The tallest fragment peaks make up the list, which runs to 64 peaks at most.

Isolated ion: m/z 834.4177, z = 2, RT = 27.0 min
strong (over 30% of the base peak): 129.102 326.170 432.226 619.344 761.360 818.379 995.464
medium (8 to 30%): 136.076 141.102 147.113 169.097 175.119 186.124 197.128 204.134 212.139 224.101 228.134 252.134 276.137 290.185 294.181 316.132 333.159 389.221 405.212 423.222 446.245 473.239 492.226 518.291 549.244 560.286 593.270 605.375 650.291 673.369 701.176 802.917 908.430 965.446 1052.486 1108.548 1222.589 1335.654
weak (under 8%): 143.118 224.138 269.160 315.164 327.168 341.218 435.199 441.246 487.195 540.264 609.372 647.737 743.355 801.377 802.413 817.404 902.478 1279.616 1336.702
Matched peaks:
- 147.113: y1 +K
- 435.199: y3 +C[Carbamidomethyl]Q
- 492.226: y4 +G
- 593.270: y5 +T
- 761.360: y7 +PA
- 908.430: y8 +F
- 995.464: y9 +S
- 1108.548: y10 +I
- 1222.589: y11 +N
- 333.159: b2 +[Carbamidomethyl]-M[Oxidation]K
- 446.245: b3 +L
- 560.286: b4 +N
- 673.369: b5 +I
- 129.102: y1-H2O
- 743.355: y7-H2O
- 269.160: b2-CH4SO
- 316.132: b2-NH3
- 609.372: b5-CH4SO
- 802.413: parent-CH4SO++
- 315.164: internal NIS
- 327.168: internal PATG
- 341.218: internal LNI
- 487.195: internal PATGC[Carbamidomethyl]
Peptide matches: {"[Carbamidomethyl]-M[Oxidation]KLNISFPATGC[Carbamidomethyl]QK": "weak, 50%", "M[Oxidation]K[Carbamidomethyl]LNISFPATGC[Carbamidomethyl]QK": "very weak, 20%"}
The peaks do not settle the modification site.
Neutral mass: 1666.821 Da

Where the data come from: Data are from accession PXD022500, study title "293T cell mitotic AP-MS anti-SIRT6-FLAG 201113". organism=Homo sapiens. Recorded for this sample: strain: HEK293T; material: cells; treatment: paclitaxel (mitotic arrest); time: mitosis; medium: DMEM with 10% fetal bovine serum; extract: anti-FLAG immunoprecipitation, in-gel digest. Digestion: trypsin. Recorded with HCD fragmentation (instrument: Q Exactive HF).